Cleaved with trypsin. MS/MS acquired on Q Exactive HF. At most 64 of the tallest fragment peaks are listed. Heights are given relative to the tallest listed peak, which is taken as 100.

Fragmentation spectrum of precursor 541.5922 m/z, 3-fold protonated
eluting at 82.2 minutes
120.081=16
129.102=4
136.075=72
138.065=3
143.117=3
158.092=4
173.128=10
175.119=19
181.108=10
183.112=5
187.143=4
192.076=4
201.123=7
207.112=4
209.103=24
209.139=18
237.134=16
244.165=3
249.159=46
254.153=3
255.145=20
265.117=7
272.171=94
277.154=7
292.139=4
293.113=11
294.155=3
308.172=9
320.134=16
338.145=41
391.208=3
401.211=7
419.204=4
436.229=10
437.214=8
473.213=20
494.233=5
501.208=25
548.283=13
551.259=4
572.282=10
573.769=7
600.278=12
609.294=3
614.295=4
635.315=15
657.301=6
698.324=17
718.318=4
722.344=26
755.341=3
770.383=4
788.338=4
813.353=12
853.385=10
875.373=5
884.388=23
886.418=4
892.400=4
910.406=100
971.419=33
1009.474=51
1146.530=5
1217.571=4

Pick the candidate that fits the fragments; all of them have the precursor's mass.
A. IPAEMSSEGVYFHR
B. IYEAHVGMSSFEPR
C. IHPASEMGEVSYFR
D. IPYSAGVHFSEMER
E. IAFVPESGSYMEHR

(B)
b and y ion matches: 2 for A, 17 for B, 4 for C, 2 for D and 2 for E.

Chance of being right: 99%
Fragment assignments:
120.081,imm. F
136.075,imm. Y
158.092,y1-NH3
175.119,y1
181.108,internal-AH-CO
209.103,internal-AH
209.139,internal-HV-CO
237.134,internal-HV
249.159,a2
255.145,y2-NH3
265.117,internal-YE-CO
272.171,y2
277.154,b2
293.113,internal-YE
294.155,internal-HVG
308.172,internal-AHV
320.134,internal-EAH-H2O
338.145,internal-EAH
401.211,y3
437.214,internal-EAHV
501.208,internal-YEAH
548.283,y4
573.769,y10^2+
600.278,y11-H2O^2+
609.294,y11^2+
614.295,b5
635.315,y5
722.344,y6
755.341,y13^2+
770.383,b7
853.385,y7
892.400,y8-H2O
910.406,y8
1009.474,y9
1146.530,y10
1217.571,y11